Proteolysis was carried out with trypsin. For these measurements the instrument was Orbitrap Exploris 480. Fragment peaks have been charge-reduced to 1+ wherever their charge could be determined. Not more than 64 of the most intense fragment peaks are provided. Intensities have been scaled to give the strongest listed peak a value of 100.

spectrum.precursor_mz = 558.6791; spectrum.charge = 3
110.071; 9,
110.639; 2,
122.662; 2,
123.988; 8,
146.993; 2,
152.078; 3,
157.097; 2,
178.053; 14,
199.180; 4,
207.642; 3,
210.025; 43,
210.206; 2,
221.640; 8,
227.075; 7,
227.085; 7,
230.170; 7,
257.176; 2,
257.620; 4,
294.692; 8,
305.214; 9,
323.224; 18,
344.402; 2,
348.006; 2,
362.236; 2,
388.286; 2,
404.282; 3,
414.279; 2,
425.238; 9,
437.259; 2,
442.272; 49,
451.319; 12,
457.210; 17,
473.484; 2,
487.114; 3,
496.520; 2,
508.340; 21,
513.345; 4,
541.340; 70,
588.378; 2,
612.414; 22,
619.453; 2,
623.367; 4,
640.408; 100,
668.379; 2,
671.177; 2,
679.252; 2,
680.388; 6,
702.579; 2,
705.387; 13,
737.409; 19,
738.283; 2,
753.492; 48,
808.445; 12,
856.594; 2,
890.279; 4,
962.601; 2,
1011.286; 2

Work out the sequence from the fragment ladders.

From precursor m/z 558.6791 and charge 3+, the neutral mass comes to 1673.015 Da.

y ladder, starting at 19.018 for water plus a proton, read from the C-terminus:
y1 451.319: +432.301 = K(+304.21)
y2 508.340: +57.021 = G
y3 623.367: +115.027 = D
y4 680.388: +57.021 = G
y5 737.409: +57.021 = G
y6 808.445: +71.036 = A
Taking the last y ion from MH+ leaves 865.58 = a gap (residues unknown)

b series from the N-terminal end, starting value H+ (1.007):
b1 442.272: +441.265 = H with the terminal +304.21
b2 541.340: +99.068 = V
b3 640.408: +99.068 = V
b4 753.492: +113.084 = L/I

Between the cleavages of b 753.492 and y 808.445, by the precursor mass: 113.09 = L/I

Sequence matched: [TMTpro]-HVVLIAGGDGK[TMTpro] (theoretical mass 1673.012 Da). Note that the steps do not separate L from I.

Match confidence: 99%
What each peak is: immonium H = 110.071; b1++ = 221.640; whole tag = 305.214; a1 = 414.279; b1 = 442.272; y1 = 451.319; y2 = 508.340; a2 = 513.345; b2 = 541.340; a3 = 612.414; y3 = 623.367; b3 = 640.408; y4 = 680.388; y5 = 737.409; b4 = 753.492; y6 = 808.445